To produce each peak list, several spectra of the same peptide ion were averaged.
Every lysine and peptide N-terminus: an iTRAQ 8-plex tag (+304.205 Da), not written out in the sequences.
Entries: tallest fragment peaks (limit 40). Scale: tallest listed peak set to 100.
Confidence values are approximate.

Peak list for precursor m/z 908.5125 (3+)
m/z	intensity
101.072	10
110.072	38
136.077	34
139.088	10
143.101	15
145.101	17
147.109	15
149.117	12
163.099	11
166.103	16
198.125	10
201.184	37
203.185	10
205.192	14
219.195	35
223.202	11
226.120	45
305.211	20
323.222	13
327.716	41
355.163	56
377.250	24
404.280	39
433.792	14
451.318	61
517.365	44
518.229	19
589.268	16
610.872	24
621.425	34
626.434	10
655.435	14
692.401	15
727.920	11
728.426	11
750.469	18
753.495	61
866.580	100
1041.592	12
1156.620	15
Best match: VLHVIPQEYAIDYQEGIK (0.99)
Modified residues: only the fixed ones
Elemental formula: C112[13C]14H199N29[15N]2O35
Theoretical neutral mass: 2722.5155 Da
Matched intensity: 77%
Bond coverage: 13 of 17
Organism: Escherichia coli
Order not fixed by the main ion series: P6-E8, Y13-Q14, G16-I17
Peak assignments: y1+ = 451.318; y3+ = 621.425; y4+ = 750.469; y6+ = 1041.592; y7+ = 1156.620; b1+ = 404.280; b2+ = 517.365; b3++ = 327.716; b4+ = 753.495; b4++ = 377.250; b5+ = 866.580; b5++ = 433.792; b8++ = 610.872; b9++ = 692.401; b10++ = 727.920; a3+ = 626.434; int. PQ-CO = 198.125; int. PQ = 226.120; int. PQE = 355.163; int. PQEY = 518.229; int. PQEYA = 589.268; immonium Q = 101.072; immonium H = 110.072; immonium Y = 136.077; cleaved tag = 305.211; b10++ isotope = 728.426

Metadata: Derived from Escherichia coli. Ions fragmented via HCD.